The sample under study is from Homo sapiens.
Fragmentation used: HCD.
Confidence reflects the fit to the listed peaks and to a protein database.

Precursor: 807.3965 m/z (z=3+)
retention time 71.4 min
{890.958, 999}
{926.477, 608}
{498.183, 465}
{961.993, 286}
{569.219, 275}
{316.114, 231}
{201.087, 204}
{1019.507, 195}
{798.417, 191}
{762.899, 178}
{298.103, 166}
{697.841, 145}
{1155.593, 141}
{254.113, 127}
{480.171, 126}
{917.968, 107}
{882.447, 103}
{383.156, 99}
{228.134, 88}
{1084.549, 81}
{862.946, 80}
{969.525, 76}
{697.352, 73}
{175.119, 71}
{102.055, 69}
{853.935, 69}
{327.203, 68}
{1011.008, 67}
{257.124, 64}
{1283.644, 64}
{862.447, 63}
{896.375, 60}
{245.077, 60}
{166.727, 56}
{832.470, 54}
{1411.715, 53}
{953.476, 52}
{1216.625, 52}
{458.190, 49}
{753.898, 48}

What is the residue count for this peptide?
Peptide length = 23 residues.

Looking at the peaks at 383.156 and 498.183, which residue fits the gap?
Gap: 115.027 | Match: aspartate (D) | Residue mass: 115.027

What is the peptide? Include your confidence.
[Gln->pyro-Glu]-QAAEDAAGQALQQADHTWATVVR
Assignment confidence: secure
Next best: n/a

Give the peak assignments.
175.119: y_1 +R; 832.470: y_7; 969.525: y_8 +H; 1084.549: y_9 +D; 1155.593: y_10 +A; 1283.644: y_11 +Q; 1411.715: y_12 +Q; 762.899: y_13(2+) +L; 798.417: y_14(2+) +A; 862.447: y_15(2+) +Q; 890.958: y_16(2+) +G; 926.477: y_17(2+) +A; 961.993: y_18(2+) +A; 1019.507: y_19(2+) +D; 254.113: b_3 +[Gln->pyro-Glu]-QAA; 383.156: b_4 +E; 498.183: b_5 +D; 569.219: b_6 +A; 896.375: b_10; 697.352: y_12-H2O(2+); 697.841: y_12-NH3(2+); 753.898: y_13-H2O(2+); 853.935: y_15-NH3(2+); 882.447: y_16-NH3(2+); 917.968: y_17-NH3(2+); 953.476: y_18-NH3(2+); 480.171: b_5-H2O; 201.087: internal AE; 245.077: internal ED; 257.124: internal QQ; 298.103: internal AED-H2O; 316.114: internal AED; 102.055: immonium E; 862.946: y_15(2+) isotope

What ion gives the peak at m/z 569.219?
That peak, m/z 569.219, is b_6: the first 6 residues (QAAEDA), charge 1+.